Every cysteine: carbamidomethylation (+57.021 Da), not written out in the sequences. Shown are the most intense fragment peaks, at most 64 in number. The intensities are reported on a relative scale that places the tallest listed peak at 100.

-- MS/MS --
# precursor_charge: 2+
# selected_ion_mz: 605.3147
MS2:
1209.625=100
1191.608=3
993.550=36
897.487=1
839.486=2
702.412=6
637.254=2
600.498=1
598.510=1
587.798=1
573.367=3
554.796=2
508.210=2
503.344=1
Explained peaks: y4 573.367, y5 702.412, y6 839.486, y8 993.550, y9^2 554.796, b5 508.210, b6 637.254, p 1209.625
Putative peptide: TDPGHEAK[+86.0368]IR (confidence 0.85); something unlisted (confidence 0.15)
Modifications: hydroxyisobutyrylation on K8; Elemental formula: C51H84N16O18; Explained intensity: 94%; Bonds covered: 5 of 9; Observed mass: 1208.615 Da

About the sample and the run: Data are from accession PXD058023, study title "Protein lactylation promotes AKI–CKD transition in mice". Taxon: Mus musculus. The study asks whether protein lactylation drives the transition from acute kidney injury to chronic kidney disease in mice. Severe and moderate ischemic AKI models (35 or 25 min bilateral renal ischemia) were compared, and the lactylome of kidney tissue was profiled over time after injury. Conditions of this sample: material: kidney. The protein sample was treated with trypsin for digestion. The instrument used was timsTOF Pro. The peak lists were processed by MaxQuant, which moves fragments of known charge to their 1+ m/z.